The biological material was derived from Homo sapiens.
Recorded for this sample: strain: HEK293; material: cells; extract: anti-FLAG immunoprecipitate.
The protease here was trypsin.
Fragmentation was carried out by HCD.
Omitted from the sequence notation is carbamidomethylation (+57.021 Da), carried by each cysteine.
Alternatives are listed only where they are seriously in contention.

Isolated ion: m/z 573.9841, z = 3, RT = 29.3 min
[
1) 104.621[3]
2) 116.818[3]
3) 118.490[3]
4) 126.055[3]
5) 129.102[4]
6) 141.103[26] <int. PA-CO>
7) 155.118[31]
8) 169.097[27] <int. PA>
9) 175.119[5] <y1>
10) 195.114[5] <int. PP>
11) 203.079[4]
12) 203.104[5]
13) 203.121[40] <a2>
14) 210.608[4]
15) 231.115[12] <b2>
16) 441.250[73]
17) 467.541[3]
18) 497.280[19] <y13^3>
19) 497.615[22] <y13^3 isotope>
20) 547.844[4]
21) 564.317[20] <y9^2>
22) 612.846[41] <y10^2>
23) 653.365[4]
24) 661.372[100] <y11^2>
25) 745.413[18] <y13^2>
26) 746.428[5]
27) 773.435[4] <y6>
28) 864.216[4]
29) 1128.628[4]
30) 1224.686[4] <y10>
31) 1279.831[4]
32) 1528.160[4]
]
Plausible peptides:
1. VMPAPPPKENAWVKR - 90%
Molecular formula: C79H126N22O19S
Calculated mass: 1718.9290 Da
Intensity explained: 67%
Bonds covered: 6 of 14
Source protein: Eukaryotic translation initiation factor 4B (EIF4B, P23588)
Stretches of unproven order: V1-M2, P3-A4, P7-E9, N10-K14